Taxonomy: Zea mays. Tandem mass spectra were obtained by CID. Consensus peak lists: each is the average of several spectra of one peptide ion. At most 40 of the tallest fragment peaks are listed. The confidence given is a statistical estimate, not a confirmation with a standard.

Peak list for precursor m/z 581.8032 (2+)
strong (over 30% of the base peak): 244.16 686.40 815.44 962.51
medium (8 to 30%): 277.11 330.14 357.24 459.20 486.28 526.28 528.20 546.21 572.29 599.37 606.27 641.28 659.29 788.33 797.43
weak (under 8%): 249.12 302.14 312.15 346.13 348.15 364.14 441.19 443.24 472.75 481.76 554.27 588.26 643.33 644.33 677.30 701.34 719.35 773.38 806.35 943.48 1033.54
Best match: EAFESIEIPK (prob. 99%)
Chemical formula: C53H83N11O18
Cleavages seen: 8 of 9
Residues whose order the peaks leave open: P9-K10
Peak identities:
y2 +PK	244.16
y3 +I	357.24
y4 +E	486.28
y5 +I	599.37
y6 +S	686.40
y7 +E	815.44
y8 +F	962.51
y8^2	481.76
y9 +A	1033.54
b3 +EAF	348.15
b6 +ESI	677.30
b7 +E	806.35
y7-H2O	797.43
y8-H2O^2	472.75
b3-H2O	330.14
b5-H2O	546.21
b6-H2O	659.29
b7-H2O	788.33
int(FE-CO)	249.12
int(FE)	277.11
int(FES-H2O)	346.13
int(FES)	364.14
int(SIEI)	443.24
int(ESIE)	459.20